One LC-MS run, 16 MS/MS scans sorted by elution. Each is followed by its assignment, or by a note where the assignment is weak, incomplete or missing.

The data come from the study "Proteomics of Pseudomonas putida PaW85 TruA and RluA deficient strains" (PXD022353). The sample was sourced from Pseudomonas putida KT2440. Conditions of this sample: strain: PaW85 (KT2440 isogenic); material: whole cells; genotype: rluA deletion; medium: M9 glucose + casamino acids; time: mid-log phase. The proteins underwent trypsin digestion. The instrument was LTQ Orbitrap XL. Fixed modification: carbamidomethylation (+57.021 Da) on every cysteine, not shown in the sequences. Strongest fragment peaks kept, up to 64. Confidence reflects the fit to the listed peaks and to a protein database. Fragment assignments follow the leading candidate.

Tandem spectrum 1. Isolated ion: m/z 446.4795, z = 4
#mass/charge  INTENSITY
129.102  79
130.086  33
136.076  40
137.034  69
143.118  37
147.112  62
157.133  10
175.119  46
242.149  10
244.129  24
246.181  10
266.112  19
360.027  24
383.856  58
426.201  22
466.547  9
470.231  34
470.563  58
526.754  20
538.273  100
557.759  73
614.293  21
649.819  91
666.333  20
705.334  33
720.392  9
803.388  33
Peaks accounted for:
175.12,y1 +R
538.27,y4 +PHE
666.33,y5 +Q
803.39,y6 +H
557.76,y9^2 +SSH
649.82,y11^2 +AI
244.13,b3 +SGV
705.33,y12-NH3^2
242.15,internal-IQ
Shortlist:
1. SGVIQAISSHHQPHER 99%
Mass error: -1.8 ppm
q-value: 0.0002

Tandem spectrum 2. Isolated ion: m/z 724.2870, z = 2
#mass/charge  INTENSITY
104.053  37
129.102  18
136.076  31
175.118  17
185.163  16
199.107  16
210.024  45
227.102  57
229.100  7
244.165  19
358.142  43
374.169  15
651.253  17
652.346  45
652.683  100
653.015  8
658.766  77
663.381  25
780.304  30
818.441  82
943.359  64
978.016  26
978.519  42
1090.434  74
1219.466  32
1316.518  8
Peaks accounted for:
244.17,y2 +PK
651.25,y5 +CSC
780.30,y6 +E
943.36,y7 +Y
1090.43,y8 +F
1219.47,y9 +E
1316.52,y10 +P
658.77,y10^2
229.10,b2 +MP
358.14,b3 +E
129.10,y1-H2O
199.11,internal-PE-CO
227.10,internal-PE
374.17,internal-PEF
104.05,imm M
136.08,imm Y
Shortlist:
1. MPEFYECSCPK 99%
Mass error: -1.6 ppm
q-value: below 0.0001
From protein: Leucine--tRNA ligase (leuS, Q88DN1)
Location: 475-485
Taxon: Pseudomonas putida

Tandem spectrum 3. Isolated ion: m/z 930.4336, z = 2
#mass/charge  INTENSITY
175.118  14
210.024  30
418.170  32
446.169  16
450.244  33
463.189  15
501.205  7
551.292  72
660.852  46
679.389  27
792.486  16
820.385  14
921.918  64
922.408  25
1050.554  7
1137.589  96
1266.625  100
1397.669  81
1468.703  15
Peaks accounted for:
175.12,y1 +R
450.24,y4 +GFA
551.29,y5 +T
679.39,y6 +K
1050.55,y9 +EEL
1137.59,y10 +S
1266.63,y11 +E
1397.67,y12 +M
1468.70,y13 +A
820.39,y15^2 +GN
463.19,b5
446.17,b5-NH3
921.92,p-NH3^2
Shortlist:
1. YGGNAMESEELKTGFAR 99%
Mass error: +0.4 ppm
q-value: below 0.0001
From protein: Acetylglutamate kinase (argB, P59300)
Location: 34-50
Taxon: Pseudomonas putida

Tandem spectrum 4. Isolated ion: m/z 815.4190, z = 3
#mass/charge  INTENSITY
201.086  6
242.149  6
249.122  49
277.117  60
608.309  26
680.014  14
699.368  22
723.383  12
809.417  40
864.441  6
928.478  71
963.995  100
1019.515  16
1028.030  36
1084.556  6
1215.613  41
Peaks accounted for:
699.37,y12^2
864.44,y15^2 +SKD
928.48,y17^2 +GA
964.00,y18^2 +A
1028.03,y19^2 +Q
1084.56,y20^2 +L
723.38,y20^3
277.12,b2 +EF
1019.52,y19-NH3^2
249.12,a2
809.42,p-H2O^3
242.15,internal-LQ
Shortlist:
1. EFLQAGASKDHFRDVGLHAAFK 90%
Mass error: -1.8 ppm
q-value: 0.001
From protein: DNA-directed RNA polymerase subunit beta (rpoB, Q88QP2)
Location: 37-58
Taxon: Pseudomonas putida

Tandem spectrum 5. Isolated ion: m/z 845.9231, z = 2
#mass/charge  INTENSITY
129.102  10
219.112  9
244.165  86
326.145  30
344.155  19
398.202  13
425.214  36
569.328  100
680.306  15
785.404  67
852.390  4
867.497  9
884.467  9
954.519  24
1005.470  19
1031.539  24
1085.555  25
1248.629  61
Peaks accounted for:
244.17,y2 +PK
569.33,y5 +PLD
867.50,y8 +GQI
954.52,y9 +S
1085.56,y10 +M
1248.63,y11 +Y
344.16,b4
129.10,y1-H2O
326.15,b4-H2O
425.21,b5-H2O
Shortlist:
1. AGNTVYMSGQIPLDPK 90%
Mass error: -4.7 ppm
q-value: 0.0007
From protein: Aminoacrylate/iminopropionate hydrolase/deaminase (ridA, Q88C80)
Location: 24-39
Taxon: Pseudomonas putida

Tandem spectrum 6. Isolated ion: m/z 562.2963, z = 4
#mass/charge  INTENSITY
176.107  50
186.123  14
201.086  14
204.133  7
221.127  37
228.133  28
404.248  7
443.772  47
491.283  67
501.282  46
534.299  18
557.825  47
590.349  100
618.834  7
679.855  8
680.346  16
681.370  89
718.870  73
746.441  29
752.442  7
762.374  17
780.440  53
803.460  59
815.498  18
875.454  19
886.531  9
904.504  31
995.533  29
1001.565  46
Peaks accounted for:
815.50,y8
886.53,y9 +A
443.77,y9^2
1001.57,y10 +D
501.28,y10^2
557.83,y11^2 +I
679.86,y13^2 +DE
228.13,b2 +IN
Shortlist:
1. INVKGDFNDEIDAGLKAGIEK 45%
2. INVKGDFNDEIDAGIKAGIEK 45%
Mass alone cannot separate the I and L versions.
Looks chimeric with: TRYIFVTGGVVSSLGK/3 at m/z 561.99, with y2 204.13, y4 404.25, y5 491.28, b4 534.30, y6 590.35, b5 681.37, y8 746.44, b6 780.44, y9 803.46, y10 904.50, b9 995.53

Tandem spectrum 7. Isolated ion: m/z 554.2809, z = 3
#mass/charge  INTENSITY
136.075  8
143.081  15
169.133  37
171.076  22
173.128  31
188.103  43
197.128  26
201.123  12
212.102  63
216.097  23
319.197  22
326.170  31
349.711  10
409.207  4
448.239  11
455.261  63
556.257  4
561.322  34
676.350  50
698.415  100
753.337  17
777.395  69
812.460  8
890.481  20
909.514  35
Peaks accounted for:
319.20,y3 +TAK
448.24,y4 +E
561.32,y5 +I
676.35,y6 +D
777.40,y7 +T
890.48,y8 +L
216.10,b2 +NT
201.12,y2-NH3
753.34,b7-H2O
188.10,a2
326.17,internal-PVE
556.26,internal-PVETE
Shortlist:
1. NTPVETELTDIETAK 50%
2. NTPVETEITDIETAK 50%
Mass alone cannot separate the I and L versions.

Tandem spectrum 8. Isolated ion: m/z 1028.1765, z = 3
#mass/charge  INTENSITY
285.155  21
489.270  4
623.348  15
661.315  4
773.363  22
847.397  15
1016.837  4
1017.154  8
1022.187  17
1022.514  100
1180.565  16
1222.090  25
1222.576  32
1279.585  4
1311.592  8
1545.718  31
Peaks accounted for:
489.27,y4
661.32,y6 +GD
847.40,y7 +W
1180.57,y10 +SFV
1311.59,y11 +M
1545.72,y13 +PH
773.36,y13^2
1222.09,y21^2
285.16,b3 +QGV
623.35,b6-NH3
1022.19,p-H2O^3
1022.51,p-NH3^3
Shortlist:
1. QGVLKNPHSFINTTPHMSFVWGDDNIK 90%
Mass error: -1.8 ppm
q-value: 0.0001
From protein: Probable malate:quinone oxidoreductase 2 (mqo2, Q88NF9)
Location: 104-130
Taxon: Pseudomonas putida

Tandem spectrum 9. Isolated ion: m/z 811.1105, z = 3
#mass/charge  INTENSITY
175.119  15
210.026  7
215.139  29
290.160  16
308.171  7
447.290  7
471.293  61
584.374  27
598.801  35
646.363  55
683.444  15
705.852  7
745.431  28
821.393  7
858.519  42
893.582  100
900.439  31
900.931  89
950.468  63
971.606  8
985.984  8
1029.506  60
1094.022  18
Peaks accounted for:
471.29,y5
584.37,y6 +L
683.44,y7 +V
893.58,y9 +PL
447.29,y9^2
598.80,b10^2
705.85,b12^2 +VD
Shortlist:
1. APKDEHYLLEVDQPLVLPVGAK 85%
2. APKDEHYLLEVDQPLVIPVGAK 5%
Mass alone cannot separate the I and L versions.
Mass error: -2.5 ppm
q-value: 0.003
From protein: Cytochrome c oxidase subunit 2 (PP_0103, Q88RM6)
Location: 156-177
Taxon: Pseudomonas putida

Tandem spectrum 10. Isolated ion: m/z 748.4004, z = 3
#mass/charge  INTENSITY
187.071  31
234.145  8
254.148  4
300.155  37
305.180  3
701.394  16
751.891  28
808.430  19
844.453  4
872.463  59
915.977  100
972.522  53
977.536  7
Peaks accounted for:
234.15,y2 +SK
305.18,y3 +A
751.89,y14^2
808.43,y15^2 +I
872.46,y17^2 +GA
915.98,y18^2 +S
972.52,y19^2 +L
187.07,b2 +EG
300.16,b3 +I
Shortlist:
1. EGILSGAIAEGTALRQEELASK 90%
Mass error: -0.5 ppm
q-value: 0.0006
From protein: Transcriptional regulator, GntR family (PP_4345, Q88EV7)
Location: 29-50
Taxon: Pseudomonas putida

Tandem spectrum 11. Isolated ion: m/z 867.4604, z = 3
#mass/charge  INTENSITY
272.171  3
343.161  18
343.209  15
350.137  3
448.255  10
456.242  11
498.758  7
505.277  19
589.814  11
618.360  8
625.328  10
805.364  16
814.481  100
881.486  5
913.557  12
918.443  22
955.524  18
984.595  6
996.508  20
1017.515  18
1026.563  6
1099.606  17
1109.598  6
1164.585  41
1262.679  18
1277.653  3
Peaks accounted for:
448.26,y4
505.28,y5 +G
618.36,y6 +L
814.48,y8 +PV
913.56,y9 +V
984.60,y10 +A
1099.61,y11 +D
1262.68,y12 +Y
881.49,b8
996.51,b9 +D
498.76,b9^2
1109.60,b10 +I
589.81,b11-H2O^2
625.33,b12-H2O^2
350.14,internal-AYD
Shortlist:
1. EQRPLSAVDISAAYDAVPVLGPGFK 90%
Mass error: -2.0 ppm
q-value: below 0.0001
From protein: Glycine oxidase (thiO, Q88Q83)
Location: 111-135
Taxon: Pseudomonas putida

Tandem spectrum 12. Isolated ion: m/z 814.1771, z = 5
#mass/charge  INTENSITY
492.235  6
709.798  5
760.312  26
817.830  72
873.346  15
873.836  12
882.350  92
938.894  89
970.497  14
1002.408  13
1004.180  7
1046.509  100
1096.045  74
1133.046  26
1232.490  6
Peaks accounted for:
492.24,y3 +MWR
1002.41,y7
1232.49,y9 +TE
709.80,y10^2 +W
760.31,y11^2 +T
817.83,y12^2 +D
882.35,y13^2 +E
938.89,y14^2 +L
1046.51,b19^2
1096.05,b20^2 +V
873.35,y13-H2O^2
873.84,y13-NH3^2
Shortlist:
1. KKSPYSMDANLLHISYEGGVLEDTWTEHEEDMWR 90%
Mass error: -0.5 ppm
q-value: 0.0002
From protein: Argininosuccinate synthase (argG, P59604)
Location: 174-207
Taxon: Pseudomonas putida

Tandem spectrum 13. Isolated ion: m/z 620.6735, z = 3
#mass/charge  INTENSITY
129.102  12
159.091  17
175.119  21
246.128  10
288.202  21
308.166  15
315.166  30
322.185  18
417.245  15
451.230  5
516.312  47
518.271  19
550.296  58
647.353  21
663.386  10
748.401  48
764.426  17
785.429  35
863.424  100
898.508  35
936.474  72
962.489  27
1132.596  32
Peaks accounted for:
175.12,y1 +R
288.20,y2 +L
417.25,y3 +E
516.31,y4 +V
647.35,y5 +M
748.40,y6 +T
863.42,y7 +D
962.49,y8 +V
1132.60,y10 +GL
518.27,b5
308.17,b6^2 +P
785.43,b8 +LG
898.51,b9 +L
Shortlist:
1. FKAGNPLGLVDTMVELR 99%
Mass error: +0.6 ppm
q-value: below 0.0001
From protein: Flagellar brake protein YcgR (ycgR, Q88EQ6)
Location: 184-200
Taxon: Pseudomonas putida

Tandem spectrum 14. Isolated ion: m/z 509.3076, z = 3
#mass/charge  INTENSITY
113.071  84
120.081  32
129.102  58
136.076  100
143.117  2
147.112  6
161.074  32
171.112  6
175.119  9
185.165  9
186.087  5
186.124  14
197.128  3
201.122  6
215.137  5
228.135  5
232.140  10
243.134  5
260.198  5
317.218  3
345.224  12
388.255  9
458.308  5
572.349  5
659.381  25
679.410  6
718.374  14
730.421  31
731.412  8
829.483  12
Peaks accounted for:
175.12,y1 +R
232.14,y2 +G
345.22,y3 +L
458.31,y4 +L
572.35,y5 +N
659.38,y6 +S
730.42,y7 +A
829.48,y8 +V
171.11,b2 +LG
679.41,b8-H2O
143.12,a2
228.14,internal-GLG
Shortlist:
1. LGLGLGSVVASNLLGR 99%
Mass error: +1.4 ppm
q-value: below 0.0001
From protein: Patatin-like phospholipase family protein (PP_2344, Q88KE6)
Location: 158-173
Taxon: Pseudomonas putida

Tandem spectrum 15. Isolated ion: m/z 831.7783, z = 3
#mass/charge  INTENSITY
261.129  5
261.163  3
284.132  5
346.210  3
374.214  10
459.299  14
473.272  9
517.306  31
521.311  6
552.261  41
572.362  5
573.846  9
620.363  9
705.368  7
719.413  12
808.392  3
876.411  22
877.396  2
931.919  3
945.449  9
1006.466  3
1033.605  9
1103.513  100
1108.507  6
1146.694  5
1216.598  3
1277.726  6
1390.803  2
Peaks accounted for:
705.37,y6
1006.47,y9 +GED
1103.51,y10 +P
552.26,y10^2
1216.60,y11 +L
1033.61,b9
517.31,b9^2
1146.69,b10 +L
573.85,b10^2
1277.73,b11 +M
1390.80,b12 +L
Shortlist:
1. HKVELVVLDLMLPGEDGLSLCR 90%
Mass error: -0.0 ppm
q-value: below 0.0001
From protein: DNA-binding response regulator (gltR-I, Q88R63)
Location: 45-66
Taxon: Pseudomonas putida

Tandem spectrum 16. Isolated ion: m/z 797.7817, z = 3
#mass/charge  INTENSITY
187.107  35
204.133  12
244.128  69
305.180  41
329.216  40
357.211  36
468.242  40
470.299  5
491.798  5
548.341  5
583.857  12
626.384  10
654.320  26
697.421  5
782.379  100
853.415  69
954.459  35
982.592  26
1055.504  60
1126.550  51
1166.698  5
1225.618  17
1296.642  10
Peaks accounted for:
204.13,y2 +GK
305.18,y3 +T
468.24,y4 +Y
654.32,y5 +W
782.38,y7 +GA
853.42,y8 +A
954.46,y9 +T
1055.50,y10 +T
1126.55,y11 +A
1225.62,y12 +V
1296.64,y13 +A
187.11,b2 +SV
244.13,b3 +G
357.21,b4 +I
470.30,b5 +L
982.59,b11
1166.70,b13 +IA
329.22,a4
Shortlist:
1. SVGILSGLAIAIAVATTAGAWYTGK 99%
Mass error: +1.0 ppm
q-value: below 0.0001
From protein: DUF945 domain-containing protein (PP_1230, Q88NH9)
Location: 4-28
Taxon: Pseudomonas putida